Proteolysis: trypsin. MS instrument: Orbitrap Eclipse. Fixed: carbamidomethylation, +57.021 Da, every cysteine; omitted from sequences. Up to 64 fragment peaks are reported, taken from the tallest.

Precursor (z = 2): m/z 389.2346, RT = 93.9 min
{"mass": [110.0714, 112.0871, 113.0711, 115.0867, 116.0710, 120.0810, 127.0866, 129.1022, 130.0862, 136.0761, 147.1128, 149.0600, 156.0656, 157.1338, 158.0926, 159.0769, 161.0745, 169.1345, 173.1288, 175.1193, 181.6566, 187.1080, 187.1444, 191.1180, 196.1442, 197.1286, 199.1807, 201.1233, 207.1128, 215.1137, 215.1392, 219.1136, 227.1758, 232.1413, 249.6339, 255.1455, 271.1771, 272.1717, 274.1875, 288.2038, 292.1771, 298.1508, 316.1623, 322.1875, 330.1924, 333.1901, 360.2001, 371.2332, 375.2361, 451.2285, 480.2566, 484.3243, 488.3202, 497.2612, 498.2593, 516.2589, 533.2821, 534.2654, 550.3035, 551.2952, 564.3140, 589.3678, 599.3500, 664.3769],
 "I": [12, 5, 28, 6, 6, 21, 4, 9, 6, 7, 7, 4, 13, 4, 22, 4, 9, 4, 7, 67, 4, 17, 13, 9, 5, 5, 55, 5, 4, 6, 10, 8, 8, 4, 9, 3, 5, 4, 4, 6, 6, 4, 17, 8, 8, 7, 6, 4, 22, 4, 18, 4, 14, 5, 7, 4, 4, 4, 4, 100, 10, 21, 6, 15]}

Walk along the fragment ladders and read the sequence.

Precursor record: m/z 389.2346 | charge 2+ | neutral mass 776.455 Da.

y series read C-terminus first; origin at water plus a proton (19.018):
y1 175.1193: +156.1015 = R
y2 232.1413: +57.0220 = G
y3 333.1901: +101.0488 = T
y4 480.2566: +147.0665 = F
y5 551.2952: +71.0386 = A
y6 664.3769: +113.0817 = L/I
From the last y ion to the whole peptide (MH+): 113.09 = L/I

The matched peptide is LIAFTGR, calculated mass 776.454 Da. Telling L from I takes more than these masses.

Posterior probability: 0.99
Ion assignments: 112.0871 (Imm-R-NH3), 120.0810 (Imm-F), 158.0926 (y1-NH3), 159.0769 (TG internal), 175.1193 (y1), 191.1180 (AF-CO internal), 199.1807 (a2), 215.1137 (y2-NH3), 219.1136 (AF internal), 227.1758 (b2), 232.1413 (y2), 316.1623 (y3-NH3), 333.1901 (y3), 480.2566 (y4), 533.2821 (y5-H2O), 534.2654 (y5-NH3), 551.2952 (y5), 664.3769 (y6)